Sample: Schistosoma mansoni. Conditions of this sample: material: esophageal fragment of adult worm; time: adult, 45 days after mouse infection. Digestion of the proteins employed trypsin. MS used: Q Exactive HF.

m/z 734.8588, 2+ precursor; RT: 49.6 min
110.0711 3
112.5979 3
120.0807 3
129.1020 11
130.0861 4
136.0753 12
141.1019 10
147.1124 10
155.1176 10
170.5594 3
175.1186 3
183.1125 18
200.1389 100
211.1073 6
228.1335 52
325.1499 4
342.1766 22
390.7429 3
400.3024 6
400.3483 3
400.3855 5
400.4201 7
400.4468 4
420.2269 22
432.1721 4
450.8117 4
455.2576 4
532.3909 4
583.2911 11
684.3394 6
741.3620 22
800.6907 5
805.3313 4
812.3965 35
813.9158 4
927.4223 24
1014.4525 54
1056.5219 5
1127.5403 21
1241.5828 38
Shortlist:
- NINLSDAGTYC(cam)IK (confidence 99%)
Chemical formula: C62H101N17O22S
Share of listed intensity explained: 80%
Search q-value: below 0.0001
Protein match: Titin (A0A5K4F423)
Location: 3632-3644
Organism: Schistosoma mansoni
Precursor neutral mass: 1467.703 Da
Assigned peaks: 147.1124 is y1, 420.2269 is y3, 583.2911 is y4, 684.3394 is y5, 741.3620 is y6, 812.3965 is y7, 927.4223 is y8, 1014.4525 is y9, 1127.5403 is y10, 1241.5828 is y11, 228.1335 is b2, 342.1766 is b3, 455.2576 is b4, 129.1020 is y1-H2O, 130.0861 is y1-NH3, 211.1073 is b2-NH3, 325.1499 is b3-NH3, 200.1389 is a2, 136.0753 is imm(Y)